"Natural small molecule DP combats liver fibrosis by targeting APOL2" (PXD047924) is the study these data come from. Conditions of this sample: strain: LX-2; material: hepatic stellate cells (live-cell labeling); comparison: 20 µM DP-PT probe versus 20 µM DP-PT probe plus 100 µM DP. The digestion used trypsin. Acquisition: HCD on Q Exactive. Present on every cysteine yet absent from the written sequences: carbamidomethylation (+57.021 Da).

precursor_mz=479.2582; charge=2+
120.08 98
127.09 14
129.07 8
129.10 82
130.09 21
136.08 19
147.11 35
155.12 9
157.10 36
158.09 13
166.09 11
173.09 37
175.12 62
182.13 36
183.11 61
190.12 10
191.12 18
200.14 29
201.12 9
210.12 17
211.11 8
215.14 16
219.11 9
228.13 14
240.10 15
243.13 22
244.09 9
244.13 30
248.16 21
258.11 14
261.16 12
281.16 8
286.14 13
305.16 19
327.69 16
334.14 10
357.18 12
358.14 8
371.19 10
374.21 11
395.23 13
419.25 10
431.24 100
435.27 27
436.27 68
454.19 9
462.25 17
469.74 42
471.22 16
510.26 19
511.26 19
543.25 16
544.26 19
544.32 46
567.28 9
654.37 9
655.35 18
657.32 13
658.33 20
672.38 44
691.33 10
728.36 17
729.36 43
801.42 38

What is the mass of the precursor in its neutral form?
From (m/z − 1.00728) × 2 we get 956.502 Da.

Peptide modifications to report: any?
Yes (carbamylation on the N-terminus).

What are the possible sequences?
[Carbamyl]-LEQLGAQR
Conf.: fairly high

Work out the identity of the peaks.
129.10: a1, 157.10: b1, 158.09: y1-NH3, 175.12: y1, 286.14: b2, 371.19: internal-EQL, 374.21: y3, 431.24: y4, 510.26: b4-NH3, 544.32: y5, 567.28: b5-NH3, 672.38: y6, 801.42: y7

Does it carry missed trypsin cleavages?
None.

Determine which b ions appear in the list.
b1 and b2.